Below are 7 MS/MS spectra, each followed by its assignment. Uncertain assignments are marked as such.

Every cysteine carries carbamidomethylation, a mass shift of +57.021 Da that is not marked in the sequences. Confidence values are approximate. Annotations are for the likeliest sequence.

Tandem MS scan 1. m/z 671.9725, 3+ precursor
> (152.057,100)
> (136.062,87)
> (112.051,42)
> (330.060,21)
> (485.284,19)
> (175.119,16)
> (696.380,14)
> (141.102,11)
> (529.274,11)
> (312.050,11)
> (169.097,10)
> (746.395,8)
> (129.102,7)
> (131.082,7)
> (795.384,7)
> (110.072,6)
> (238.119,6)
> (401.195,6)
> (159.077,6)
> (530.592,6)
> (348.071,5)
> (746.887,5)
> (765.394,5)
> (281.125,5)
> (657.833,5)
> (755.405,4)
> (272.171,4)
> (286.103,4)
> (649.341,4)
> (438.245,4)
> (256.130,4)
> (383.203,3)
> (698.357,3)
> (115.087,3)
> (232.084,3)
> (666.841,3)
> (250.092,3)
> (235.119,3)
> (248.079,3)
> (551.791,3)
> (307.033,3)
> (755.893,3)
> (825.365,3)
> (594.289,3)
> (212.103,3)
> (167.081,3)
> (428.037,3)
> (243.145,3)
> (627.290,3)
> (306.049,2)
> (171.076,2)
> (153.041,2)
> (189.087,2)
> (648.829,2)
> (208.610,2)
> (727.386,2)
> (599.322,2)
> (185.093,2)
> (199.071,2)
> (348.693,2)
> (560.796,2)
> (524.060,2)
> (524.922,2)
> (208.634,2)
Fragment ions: 175.119: y1 | 485.284: y5 | 243.145: y5^2 | 599.322: y6 | 696.380: y7 | 348.693: y7^2 | 159.077: b2 | 256.130: b3 | 765.394: y8-98 | 383.203: y8-98^2 | 795.384: y15-98^2 | 238.119: b3-18 | 131.082: a2 | 110.072: imm(H)
Assignment: ASPAPPHS[+79.9663]PTKS[+79.9663]PNPAAAR (moderate) / ASPAPPHSPT[+79.9663]KS[+79.9663]PNPAAAR (very low)
Too few site-determining ions to place the modification firmly.
Protein's organism: Neurospora crassa | Neutral mass: 2012.896 Da

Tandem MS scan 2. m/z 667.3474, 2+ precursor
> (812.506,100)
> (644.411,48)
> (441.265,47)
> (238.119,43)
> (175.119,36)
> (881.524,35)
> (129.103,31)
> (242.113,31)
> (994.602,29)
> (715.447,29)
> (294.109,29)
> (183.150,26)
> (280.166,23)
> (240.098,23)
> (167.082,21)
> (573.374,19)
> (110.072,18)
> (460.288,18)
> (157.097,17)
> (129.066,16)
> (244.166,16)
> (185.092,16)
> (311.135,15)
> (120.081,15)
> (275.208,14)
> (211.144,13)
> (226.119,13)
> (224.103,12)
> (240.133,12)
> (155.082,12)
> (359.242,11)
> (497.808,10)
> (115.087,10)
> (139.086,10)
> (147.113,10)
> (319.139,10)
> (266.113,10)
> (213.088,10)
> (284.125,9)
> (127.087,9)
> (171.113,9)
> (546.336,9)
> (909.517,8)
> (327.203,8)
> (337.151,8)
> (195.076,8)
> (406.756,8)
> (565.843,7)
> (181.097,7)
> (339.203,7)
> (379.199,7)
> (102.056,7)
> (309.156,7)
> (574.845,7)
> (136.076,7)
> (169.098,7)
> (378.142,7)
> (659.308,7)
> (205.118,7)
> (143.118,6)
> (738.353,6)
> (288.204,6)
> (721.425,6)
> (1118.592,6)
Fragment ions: 175.119: y1 | 288.204: y2 | 359.242: y3 | 460.288: y4 | 573.374: y5 | 644.411: y6 | 715.447: y7 | 812.506: y8 | 406.756: y8^2 | 242.113: b3 | 881.524: y9-98 | 441.265: y9-98^2 | 994.602: y10-98 | 497.808: y10-98^2 | 546.336: y11-98^2 | 574.845: y12-98^2 | 224.103: b3-18 | 127.087: int GP-28 | 155.082: int GP | 169.098: int PA | 183.150: int PL-28 | 211.144: int PL | 240.133: int PAA | 378.142: int PLS[+79.9663]
Assignment: SGPLS[+79.9663]PAALTAIR (very high)
Modified residues: phosphorylation on S5 | Formula: C55H97N16O20P | Protein's organism: Neurospora crassa | Neutral mass: 1332.680 Da

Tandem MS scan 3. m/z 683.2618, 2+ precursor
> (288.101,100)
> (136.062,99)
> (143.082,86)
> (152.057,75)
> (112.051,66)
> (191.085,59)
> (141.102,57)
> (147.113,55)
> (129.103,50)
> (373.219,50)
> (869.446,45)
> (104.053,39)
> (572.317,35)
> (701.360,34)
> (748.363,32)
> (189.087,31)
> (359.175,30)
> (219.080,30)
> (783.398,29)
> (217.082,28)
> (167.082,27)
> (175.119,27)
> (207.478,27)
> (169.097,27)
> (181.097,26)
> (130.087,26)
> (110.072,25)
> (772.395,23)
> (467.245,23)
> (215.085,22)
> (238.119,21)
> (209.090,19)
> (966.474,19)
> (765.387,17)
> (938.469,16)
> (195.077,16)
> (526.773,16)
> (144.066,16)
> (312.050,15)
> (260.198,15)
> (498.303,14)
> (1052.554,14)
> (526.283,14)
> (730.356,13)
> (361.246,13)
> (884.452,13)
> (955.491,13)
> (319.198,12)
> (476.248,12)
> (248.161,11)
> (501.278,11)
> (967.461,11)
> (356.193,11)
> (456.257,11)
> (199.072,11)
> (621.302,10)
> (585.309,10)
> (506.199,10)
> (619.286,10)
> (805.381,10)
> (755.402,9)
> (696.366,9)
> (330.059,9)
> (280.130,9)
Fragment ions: 147.113: y1 | 260.198: y2 | 361.246: y3 | 498.303: y4 | 219.080: b2 | 129.103: y1-18 | 130.087: y1-17 | 696.366: y6-98 | 783.398: y7-98 | 288.101: b3-98 | 191.085: a2 | 104.053: imm(M) | 110.072: imm(H)
Assignment: SMS[+79.9663]VSS[+79.9663]EHTIK (moderate) / SMS[+79.9663]VS[+79.9663]SEHTIK (very low)
Too few site-determining ions to place the modification firmly.
Protein's organism: Neurospora crassa | Neutral mass: 1364.509 Da

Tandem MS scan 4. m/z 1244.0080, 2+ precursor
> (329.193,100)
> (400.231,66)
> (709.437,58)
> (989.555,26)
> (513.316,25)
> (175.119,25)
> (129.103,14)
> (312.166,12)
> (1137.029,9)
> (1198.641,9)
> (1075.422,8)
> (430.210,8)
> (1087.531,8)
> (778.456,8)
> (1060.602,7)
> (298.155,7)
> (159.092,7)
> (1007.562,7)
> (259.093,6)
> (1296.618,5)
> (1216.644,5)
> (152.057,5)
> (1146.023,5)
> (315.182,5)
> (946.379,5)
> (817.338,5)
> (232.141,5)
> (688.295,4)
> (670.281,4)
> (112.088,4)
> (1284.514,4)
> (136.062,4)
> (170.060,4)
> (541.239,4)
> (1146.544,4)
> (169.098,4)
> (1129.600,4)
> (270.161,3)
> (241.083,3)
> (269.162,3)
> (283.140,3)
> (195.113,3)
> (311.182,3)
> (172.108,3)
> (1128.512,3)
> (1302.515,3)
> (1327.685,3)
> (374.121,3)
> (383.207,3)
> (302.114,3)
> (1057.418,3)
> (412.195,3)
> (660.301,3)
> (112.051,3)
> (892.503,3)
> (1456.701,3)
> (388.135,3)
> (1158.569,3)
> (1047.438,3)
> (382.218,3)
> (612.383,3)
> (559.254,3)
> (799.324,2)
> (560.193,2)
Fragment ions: 175.119: y1 | 232.141: y2 | 329.193: y3 | 400.231: y4 | 513.316: y5 | 612.383: y6 | 709.437: y7 | 1087.531: y10 | 1158.569: y11 | 315.182: b2 | 430.210: b3 | 559.254: b4 | 688.295: b5 | 817.338: b6 | 946.379: b7 | 1075.422: b8 | 311.182: y3-18 | 312.166: y3-17 | 382.218: y4-18 | 383.207: y4-17 | 778.456: y8-98 | 892.503: y9-98 | 989.555: y10-98 | 298.155: b2-17 | 412.195: b3-18 | 541.239: b4-18 | 670.281: b5-18 | 799.324: b6-18 | 1057.418: b8-18 | 1302.515: b11-98 | 660.301: a5 | 169.098: int AP | 241.083: int EE-18 | 259.093: int EE | 283.140: int APN | 302.114: int WD | 374.121: int DEE | 388.135: int EEE | 112.088: imm(R-17) | 159.092: imm(W)
Assignment: KWDEEEEESS[+79.9663]APNS[+79.9663]PVLAPGR (moderate) / KWDEEEEES[+79.9663]SAPNS[+79.9663]PVLAPGR (very low)
Too few site-determining ions to place the modification firmly.
Protein's organism: Neurospora crassa | Neutral mass: 2486.001 Da

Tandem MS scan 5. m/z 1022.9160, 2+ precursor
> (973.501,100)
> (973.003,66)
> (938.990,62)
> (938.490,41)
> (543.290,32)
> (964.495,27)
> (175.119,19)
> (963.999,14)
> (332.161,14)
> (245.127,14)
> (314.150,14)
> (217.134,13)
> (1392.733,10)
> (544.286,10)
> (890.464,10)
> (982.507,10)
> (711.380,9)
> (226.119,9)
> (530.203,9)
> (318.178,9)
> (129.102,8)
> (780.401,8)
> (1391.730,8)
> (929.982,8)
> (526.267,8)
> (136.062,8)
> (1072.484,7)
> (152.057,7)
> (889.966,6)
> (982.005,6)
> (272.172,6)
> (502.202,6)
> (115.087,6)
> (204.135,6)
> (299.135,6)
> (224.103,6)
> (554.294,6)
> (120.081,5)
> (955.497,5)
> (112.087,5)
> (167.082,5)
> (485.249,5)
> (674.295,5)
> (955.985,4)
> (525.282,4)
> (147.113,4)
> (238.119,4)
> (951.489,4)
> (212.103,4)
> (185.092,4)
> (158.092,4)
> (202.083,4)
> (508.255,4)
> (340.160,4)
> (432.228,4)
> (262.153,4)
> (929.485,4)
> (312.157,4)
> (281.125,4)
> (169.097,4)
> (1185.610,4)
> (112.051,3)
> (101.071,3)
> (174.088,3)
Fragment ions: 147.113: y1 | 204.135: y2 | 318.178: y3 | 543.290: y5 | 711.380: y7 | 1072.484: y10 | 202.083: b2 | 299.135: b3 | 129.102: y1-18 | 526.267: y5-17 | 780.401: y8-98 | 281.125: b3-18 | 174.088: a2 | 101.071: imm(Q) | 120.081: imm(F)
Assignment: NSPFS[+79.9663]MASAPPS[+79.9663]PAPQNGK (low) / NSPFSMAS[+79.9663]APPS[+79.9663]PAPQNGK (low) / NS[+79.9663]PFSMASAPPS[+79.9663]PAPQNGK (very low)
Too few site-determining ions to place the modification firmly.
Protein's organism: Neurospora crassa | Neutral mass: 2043.817 Da

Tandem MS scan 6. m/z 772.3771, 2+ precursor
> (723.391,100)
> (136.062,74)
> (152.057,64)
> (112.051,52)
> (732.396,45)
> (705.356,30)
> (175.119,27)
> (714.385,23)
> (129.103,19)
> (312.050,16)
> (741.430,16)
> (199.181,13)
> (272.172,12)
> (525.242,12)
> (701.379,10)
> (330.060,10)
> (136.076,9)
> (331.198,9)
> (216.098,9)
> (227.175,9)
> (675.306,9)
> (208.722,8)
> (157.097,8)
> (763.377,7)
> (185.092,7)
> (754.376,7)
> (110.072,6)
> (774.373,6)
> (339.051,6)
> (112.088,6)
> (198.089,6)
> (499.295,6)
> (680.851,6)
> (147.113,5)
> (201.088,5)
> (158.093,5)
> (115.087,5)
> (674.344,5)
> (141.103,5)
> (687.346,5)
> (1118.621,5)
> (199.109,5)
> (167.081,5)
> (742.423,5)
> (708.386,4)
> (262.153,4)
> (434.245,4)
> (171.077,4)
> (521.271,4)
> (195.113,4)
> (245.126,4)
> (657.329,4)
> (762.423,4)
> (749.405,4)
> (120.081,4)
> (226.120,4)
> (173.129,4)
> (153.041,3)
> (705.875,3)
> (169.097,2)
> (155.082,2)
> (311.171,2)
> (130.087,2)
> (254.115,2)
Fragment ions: 175.119: y1 | 262.153: y2 | 521.271: y5 | 705.356: y7 | 227.175: b2 | 158.093: y1-17 | 245.126: y2-17 | 687.346: y7-18 | 774.373: y8-98 | 741.430: b7-98 | 199.181: a2 | 723.391: p-98^2 | 763.377: p-18^2 | 112.088: imm(R-17)
Assignment: LLTSTRS[+79.9663]PSSATSR (high)
Modified residues: phosphorylation on S7 | Formula: C59H107N20O26P | Protein's organism: Neurospora crassa | Neutral mass: 1542.740 Da

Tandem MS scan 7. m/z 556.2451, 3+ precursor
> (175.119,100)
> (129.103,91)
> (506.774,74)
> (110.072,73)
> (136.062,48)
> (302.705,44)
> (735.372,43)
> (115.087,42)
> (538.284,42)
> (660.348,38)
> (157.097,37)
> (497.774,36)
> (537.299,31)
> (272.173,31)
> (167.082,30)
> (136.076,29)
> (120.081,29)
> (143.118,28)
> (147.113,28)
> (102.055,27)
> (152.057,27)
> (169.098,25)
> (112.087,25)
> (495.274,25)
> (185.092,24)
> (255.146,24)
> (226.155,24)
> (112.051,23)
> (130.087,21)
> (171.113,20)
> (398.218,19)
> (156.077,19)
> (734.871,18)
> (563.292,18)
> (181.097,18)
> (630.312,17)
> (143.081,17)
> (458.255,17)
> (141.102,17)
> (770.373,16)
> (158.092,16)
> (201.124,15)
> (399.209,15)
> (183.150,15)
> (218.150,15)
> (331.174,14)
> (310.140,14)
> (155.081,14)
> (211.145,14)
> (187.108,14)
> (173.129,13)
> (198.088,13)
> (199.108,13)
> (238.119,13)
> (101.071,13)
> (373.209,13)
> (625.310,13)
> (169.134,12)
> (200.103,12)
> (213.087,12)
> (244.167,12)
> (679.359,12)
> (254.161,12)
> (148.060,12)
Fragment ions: 147.113: y1 | 218.150: y2 | 630.312: y6 | 143.081: b2 | 200.103: b3 | 129.103: y1-18 | 130.087: y1-17 | 201.124: y2-17 | 770.373: y8-98 | 115.087: a2 | 102.055: imm(E)
Assignment: AAGIEDIEGT[+79.9663]PDAEAK (high)
Modified residues: phosphorylation on T10 | Formula: C66H108N17O31P | Protein's organism: Neurospora crassa | Neutral mass: 1665.713 Da

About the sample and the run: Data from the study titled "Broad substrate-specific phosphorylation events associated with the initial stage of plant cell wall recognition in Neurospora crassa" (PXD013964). Sample organism: Neurospora crassa. Digest: trypsin. Note that the instrument was Q Exactive.